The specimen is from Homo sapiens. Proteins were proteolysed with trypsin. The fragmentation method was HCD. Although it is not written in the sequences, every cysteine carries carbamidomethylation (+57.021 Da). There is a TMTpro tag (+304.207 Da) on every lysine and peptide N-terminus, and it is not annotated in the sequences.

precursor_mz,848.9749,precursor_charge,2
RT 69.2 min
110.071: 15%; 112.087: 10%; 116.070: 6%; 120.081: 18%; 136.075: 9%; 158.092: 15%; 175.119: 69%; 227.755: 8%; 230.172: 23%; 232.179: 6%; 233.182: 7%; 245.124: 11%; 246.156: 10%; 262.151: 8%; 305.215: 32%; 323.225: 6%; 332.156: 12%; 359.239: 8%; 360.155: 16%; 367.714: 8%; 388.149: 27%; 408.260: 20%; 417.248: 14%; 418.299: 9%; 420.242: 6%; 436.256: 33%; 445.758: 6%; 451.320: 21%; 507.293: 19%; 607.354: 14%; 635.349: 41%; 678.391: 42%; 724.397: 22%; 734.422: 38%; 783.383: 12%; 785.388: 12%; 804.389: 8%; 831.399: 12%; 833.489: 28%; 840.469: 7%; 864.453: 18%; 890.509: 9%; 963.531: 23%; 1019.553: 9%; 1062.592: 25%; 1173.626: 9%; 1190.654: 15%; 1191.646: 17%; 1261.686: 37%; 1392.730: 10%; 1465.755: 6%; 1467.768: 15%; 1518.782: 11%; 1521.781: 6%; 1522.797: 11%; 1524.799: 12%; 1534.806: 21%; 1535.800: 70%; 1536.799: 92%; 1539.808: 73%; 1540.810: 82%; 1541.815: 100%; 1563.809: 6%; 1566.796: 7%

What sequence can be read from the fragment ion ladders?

Precursor m/z 848.9749, charge 2+, neutral mass 1695.935 Da.

Beginning at water plus a proton (19.018), read the y ions from the C-terminus:
y1 175.119: +156.101 = R
y2 246.156: +71.037 = A
y3 359.239: +113.083 = L/I
y5 607.354: +248.115 = possibly F + T (order not shown)
y6 678.391: +71.037 = A
y? 864.453: +186.062 = possibly W, or A + D, or E + G (order not shown)
y? 963.531: +99.078 = V
y? 1062.592: +99.061 = V
y? 1190.654: +128.062 = Q
y? 1261.686: +71.032 = A
MH+ exceeds the last y ion by 435.26, corresponding to M with the terminal +304.21

The b series goes from the N-terminus, and its starting value is a proton (1.007):
b1 436.256: +435.249 = M with the terminal +304.21
b2 507.293: +71.037 = A
b3 635.349: +128.056 = Q
b4 734.422: +99.073 = V
b5 833.489: +99.067 = V
b6 890.509: +57.020 = G
b7 1019.553: +129.044 = E
b9 1191.646: +172.093 = possibly A + T (order not shown)

b 1191.646 plus y 607.354 differs from the neutral mass plus two protons by 101.05 = T
b 1191.646 plus y 359.239 differs from the neutral mass plus two protons by 147.06 = F

The sequence assigned to this spectrum is MAQVVGEATFIAR, and its computed mass is 1695.930 Da. These steps cannot tell L from I.

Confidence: very strong, 99%
Annotated peaks: 112.087 imm(R-NH3), 120.081 imm(F), 158.092 y1-NH3+, 175.119 y1+, 246.156 y2+, 305.215 intact tag, 359.239 y3+, 408.260 a1+, 436.256 b1+, 507.293 b2+, 607.354 y5+, 635.349 b3+, 678.391 y6+, 734.422 b4+, 833.489 b5+, 840.469 parent-NH3++, 864.453 y8+, 890.509 b6+, 963.531 y9+, 1019.553 b7+, 1062.592 y10+, 1173.626 b9-H2O+, 1190.654 y11+, 1191.646 b9+, 1261.686 y12+